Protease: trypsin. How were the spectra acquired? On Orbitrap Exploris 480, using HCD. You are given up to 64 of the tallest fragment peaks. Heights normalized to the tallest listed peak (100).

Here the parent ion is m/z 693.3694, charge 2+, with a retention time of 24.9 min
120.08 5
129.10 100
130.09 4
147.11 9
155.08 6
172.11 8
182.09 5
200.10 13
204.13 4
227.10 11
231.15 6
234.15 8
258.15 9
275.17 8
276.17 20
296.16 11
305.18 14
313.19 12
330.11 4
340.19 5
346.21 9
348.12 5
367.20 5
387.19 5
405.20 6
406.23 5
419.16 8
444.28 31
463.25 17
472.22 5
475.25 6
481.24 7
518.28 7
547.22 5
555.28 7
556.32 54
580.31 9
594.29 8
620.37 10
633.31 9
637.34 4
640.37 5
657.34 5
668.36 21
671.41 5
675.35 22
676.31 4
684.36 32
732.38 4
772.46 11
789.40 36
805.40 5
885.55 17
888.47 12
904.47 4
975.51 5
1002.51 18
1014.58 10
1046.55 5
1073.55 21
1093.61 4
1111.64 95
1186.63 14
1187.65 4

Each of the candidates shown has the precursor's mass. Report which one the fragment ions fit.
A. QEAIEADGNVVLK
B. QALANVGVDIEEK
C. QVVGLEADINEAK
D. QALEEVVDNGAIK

Candidate B.

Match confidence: 99%
Fragment ions:
  129.10 y1-H2O
  789.40 y7
  684.36 parent-H2O++
  1073.55 y10
  1002.51 y9
  1186.63 y11
  200.10 b2
  888.47 y8
  313.19 b3
  296.16 b3-NH3
  258.15 y2-H2O
  633.31 y5
  147.11 y1
  580.31 b6-NH3
  172.11 a2
  518.28 y4
  481.24 b5-NH3
  405.20 y3
  182.09 b2-H2O
  367.20 b4-NH3
  387.19 y3-H2O
  732.38 y6
  130.09 y1-NH3
Probable co-eluting peptide: FKPELTNIPISK, charge 2, m/z 693.91; its peaks: y2 234.15, b2 276.17, y4 444.28, y6 671.41, y7 772.46, y8 885.55, y9 1014.58, y10 1111.64